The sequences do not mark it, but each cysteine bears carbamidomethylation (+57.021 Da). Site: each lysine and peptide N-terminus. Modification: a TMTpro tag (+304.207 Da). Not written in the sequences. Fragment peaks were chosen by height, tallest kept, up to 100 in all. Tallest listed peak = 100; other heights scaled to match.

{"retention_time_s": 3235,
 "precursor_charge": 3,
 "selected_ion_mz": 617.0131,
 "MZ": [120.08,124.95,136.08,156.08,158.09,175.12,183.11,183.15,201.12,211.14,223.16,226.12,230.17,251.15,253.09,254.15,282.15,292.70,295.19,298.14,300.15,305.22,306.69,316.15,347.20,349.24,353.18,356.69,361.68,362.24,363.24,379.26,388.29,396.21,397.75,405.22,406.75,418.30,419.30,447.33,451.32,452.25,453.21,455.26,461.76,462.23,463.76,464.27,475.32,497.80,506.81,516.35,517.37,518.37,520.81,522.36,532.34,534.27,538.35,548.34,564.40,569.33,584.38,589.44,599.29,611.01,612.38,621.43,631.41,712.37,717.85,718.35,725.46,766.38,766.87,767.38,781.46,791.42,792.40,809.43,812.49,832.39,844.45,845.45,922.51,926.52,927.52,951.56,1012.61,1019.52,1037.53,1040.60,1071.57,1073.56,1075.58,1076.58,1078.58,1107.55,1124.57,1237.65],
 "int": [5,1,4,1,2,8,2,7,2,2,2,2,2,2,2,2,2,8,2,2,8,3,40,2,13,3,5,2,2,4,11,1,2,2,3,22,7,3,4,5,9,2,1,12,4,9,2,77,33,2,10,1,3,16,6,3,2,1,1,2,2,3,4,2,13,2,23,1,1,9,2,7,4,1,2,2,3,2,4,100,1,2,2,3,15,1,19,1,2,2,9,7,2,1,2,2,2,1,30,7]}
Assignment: GLHLSDIPIHDATR - 0.99
Mods: only the fixed ones
Elemental formula: C75[13C]7H134N22[15N]2O24
Share of listed intensity explained: 80%
Backbone bonds with an ion: 12 of 13
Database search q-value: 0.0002
From protein: Guanylate cyclase soluble subunit alpha-2 (Gucy1a2, F8VQK3)
Taxon: Mus musculus
Residues the ladder does not order: A12-T13
What each peak is:
175.12  y1
347.20  y3
462.23  y4
599.29  y5
300.15  y5^2+
712.37  y6
356.69  y6^2+
809.43  y7
405.22  y7^2+
922.51  y8
461.76  y8^2+
1037.53  y9
1124.57  y10
1237.65  y11
362.24  b1
475.32  b2
612.38  b3
306.69  b3^2+
725.46  b4
363.24  b4^2+
812.49  b5
406.75  b5^2+
927.52  b6
464.27  b6^2+
1040.60  b7
520.81  b7^2+
569.33  b8^2+
158.09  y1-NH3
791.42  y7-H2O
792.40  y7-NH3
396.21  y7-H2O^2+
1019.52  y9-H2O
1107.55  y10-NH3
397.75  b5-H2O^2+
455.26  b6-H2O^2+
447.33  a2
584.38  a3
1012.61  a7
611.01  prec-H2O^3+
183.11  internal LS-H2O
183.15  internal IP-CO
201.12  internal LS
211.14  internal IP
223.16  internal LH-CO
251.15  internal LH
253.09  internal HD
298.14  internal LSD-H2O
316.15  internal LSD
453.21  internal HLSD
534.27  internal PIHDA
305.22  whole tag

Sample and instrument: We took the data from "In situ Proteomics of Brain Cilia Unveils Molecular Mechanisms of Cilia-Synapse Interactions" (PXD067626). The specimen is from Mus musculus. Conditions of this sample: extract: streptavidin-enriched biotinylated proteins; fraction: fraction 6. Digestion protease: trypsin. The spectra were recorded with HCD fragmentation.